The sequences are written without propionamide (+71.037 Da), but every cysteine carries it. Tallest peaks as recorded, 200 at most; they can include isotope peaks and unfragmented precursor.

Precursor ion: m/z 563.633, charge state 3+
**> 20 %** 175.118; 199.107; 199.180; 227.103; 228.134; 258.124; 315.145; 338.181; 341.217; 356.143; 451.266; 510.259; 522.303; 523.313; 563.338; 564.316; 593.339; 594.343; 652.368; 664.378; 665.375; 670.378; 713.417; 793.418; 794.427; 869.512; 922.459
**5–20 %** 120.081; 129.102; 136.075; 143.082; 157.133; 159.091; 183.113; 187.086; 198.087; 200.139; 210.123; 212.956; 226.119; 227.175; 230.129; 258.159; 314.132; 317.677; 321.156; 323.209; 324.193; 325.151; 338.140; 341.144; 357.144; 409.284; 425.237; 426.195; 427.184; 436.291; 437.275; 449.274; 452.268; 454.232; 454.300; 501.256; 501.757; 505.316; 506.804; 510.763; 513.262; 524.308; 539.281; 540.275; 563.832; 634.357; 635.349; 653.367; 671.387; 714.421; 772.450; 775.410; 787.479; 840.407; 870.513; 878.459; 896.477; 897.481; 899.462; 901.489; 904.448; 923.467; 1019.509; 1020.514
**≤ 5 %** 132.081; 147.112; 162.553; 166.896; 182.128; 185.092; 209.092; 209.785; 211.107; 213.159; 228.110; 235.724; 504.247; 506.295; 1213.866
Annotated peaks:
| m/z | ion |
|---|---|
| 175.118 | y1 |
| 338.181 | y2 |
| 451.266 | y3 |
| 522.303 | y4 |
| 593.339 | y5 |
| 664.378 | y6 |
| 793.418 | y7 |
| 922.459 | y8 |
| 1019.509 | y9 |
| 510.259 | y9^2 |
| 228.134 | b2 |
| 341.217 | b3 |
| 454.300 | b4 |
| 670.378 | b6 |
| 896.477 | b8 |
| 321.156 | y2-17 |
| 775.410 | y7-18 |
| 904.448 | y8-18 |
| 501.256 | y9-18^2 |
| 210.123 | b2-18 |
| 211.107 | b2-17 |
| 323.209 | b3-18 |
| 324.193 | b3-17 |
| 436.291 | b4-18 |
| 437.275 | b4-17 |
| 524.308 | b5-17 |
| 652.368 | b6-18 |
| 878.459 | b8-18 |
| 200.139 | a2 |
| 143.082 | internal AA |
| 199.107 | internal EP-28 |
| 199.180 | internal LL-28 |
| 209.092 | internal EP-18 |
| 213.159 | internal VL |
| 227.103 | internal EP |
| 227.175 | internal LL |
| 314.132 | internal SEP |
| 356.143 | internal EPE |
| 427.184 | internal PEEA |
| 136.075 | imm Y |
| 357.144 | internal EPE 13C |
| 452.268 | y3 13C |
| 501.757 | y9-18^2 13C |
| 510.763 | y9^2 13C |
| 594.343 | y5 13C |
| 653.367 | b6-18 13C |
| 671.387 | b6 13C |
| 794.427 | y7 13C |
| 897.481 | b8 13C |
| 923.467 | y8 13C |
| 1020.514 | y9 13C |
Interpretation: QVLLSEPEEAAALYR (prob. 99%)
PTMs: none; Chemical formula: C75H121N19O25; Calculated monoisotopic mass: 1687.8781 Da; Explained intensity: 67%; Bonds covered: 12 of 14; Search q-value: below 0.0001; Protein: Acylamino-acid-releasing enzyme (APEH, P80227); Organism: Bos taurus

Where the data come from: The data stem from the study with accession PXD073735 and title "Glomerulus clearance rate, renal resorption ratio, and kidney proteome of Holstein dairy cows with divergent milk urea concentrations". The analysed material came from Bos taurus. Recorded for this sample: strain: German Holstein; material: kidney cortex and medulla; medium: total mixed ration, 15% crude protein. The enzyme used for digestion was trypsin. Note that the instrument was Q Exactive HF.